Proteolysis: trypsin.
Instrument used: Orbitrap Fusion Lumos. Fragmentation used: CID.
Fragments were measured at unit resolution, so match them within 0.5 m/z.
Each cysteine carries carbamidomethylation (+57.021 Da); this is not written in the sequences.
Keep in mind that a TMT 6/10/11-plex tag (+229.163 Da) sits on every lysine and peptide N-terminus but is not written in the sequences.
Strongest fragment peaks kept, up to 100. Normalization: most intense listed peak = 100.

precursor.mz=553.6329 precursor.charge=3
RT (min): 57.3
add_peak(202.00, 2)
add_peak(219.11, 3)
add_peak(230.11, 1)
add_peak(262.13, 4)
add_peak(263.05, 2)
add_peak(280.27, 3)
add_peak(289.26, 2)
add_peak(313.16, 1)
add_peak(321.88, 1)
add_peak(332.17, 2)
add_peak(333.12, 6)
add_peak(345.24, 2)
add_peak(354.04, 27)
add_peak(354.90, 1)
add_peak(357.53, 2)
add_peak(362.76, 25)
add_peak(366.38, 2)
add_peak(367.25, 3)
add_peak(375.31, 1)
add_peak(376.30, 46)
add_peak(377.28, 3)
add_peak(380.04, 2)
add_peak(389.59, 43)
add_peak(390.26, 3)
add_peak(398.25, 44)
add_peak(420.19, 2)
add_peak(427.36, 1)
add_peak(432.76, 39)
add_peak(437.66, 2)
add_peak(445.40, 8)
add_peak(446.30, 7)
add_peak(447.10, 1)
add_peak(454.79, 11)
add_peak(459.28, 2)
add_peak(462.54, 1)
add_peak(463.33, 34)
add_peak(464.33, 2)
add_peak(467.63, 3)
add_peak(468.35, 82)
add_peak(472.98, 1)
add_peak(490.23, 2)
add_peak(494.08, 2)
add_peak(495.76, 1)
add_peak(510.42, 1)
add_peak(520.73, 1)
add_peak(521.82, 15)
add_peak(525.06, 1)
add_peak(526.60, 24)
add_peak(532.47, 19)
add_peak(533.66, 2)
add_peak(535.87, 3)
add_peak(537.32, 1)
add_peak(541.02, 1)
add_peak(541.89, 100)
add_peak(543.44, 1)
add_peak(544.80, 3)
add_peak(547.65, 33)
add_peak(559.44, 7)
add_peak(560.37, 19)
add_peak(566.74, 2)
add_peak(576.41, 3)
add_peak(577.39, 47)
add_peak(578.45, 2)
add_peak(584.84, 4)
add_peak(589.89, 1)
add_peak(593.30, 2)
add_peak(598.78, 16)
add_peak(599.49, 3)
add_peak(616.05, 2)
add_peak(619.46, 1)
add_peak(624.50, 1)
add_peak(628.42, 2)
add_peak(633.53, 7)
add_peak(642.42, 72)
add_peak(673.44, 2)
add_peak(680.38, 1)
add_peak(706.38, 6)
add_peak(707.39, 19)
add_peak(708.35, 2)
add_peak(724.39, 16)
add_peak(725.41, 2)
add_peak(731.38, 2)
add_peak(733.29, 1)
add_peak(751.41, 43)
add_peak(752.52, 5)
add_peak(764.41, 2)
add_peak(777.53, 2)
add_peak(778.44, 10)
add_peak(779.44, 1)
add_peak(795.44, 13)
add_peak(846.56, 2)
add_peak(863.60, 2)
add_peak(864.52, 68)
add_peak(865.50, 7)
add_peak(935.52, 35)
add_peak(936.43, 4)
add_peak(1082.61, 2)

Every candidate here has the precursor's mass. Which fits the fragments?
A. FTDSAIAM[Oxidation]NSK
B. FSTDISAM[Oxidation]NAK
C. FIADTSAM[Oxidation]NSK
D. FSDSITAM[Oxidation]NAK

Option A, FTDSAIAM[Oxidation]NSK. Matching the b and y ions to the spectrum gives 17 for A, 12 for B, 15 for C and 10 for D.

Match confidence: 99%
Peak annotations: y4++ (362.76); b5-H2O++ (367.25); y1 (376.30); y5++ (398.25); b6++ (432.76); y2-H2O (445.40); y6++ (454.79); b7-H2O++ (459.28); y2 (463.33); y2 isotope (464.33); b7++ (468.35); y7++ (490.23); b8++ (541.89); precursor-H2O+++ (547.65); y3-H2O (559.44); y3-NH3 (560.37); y3 (577.39); y3 isotope (578.45); b3 (593.30); b9++ (598.78); y4-H2O (706.38); y4-NH3 (707.39); y4-NH3 isotope (708.35); y4 (724.39); y4 isotope (725.41); b5 (751.41); b5 isotope (752.52); y5-NH3 (778.44); y5-NH3 isotope (779.44); y5 (795.44); b6 (864.52); b6 isotope (865.50); b7 (935.52); b7 isotope (936.43); b8 (1082.61)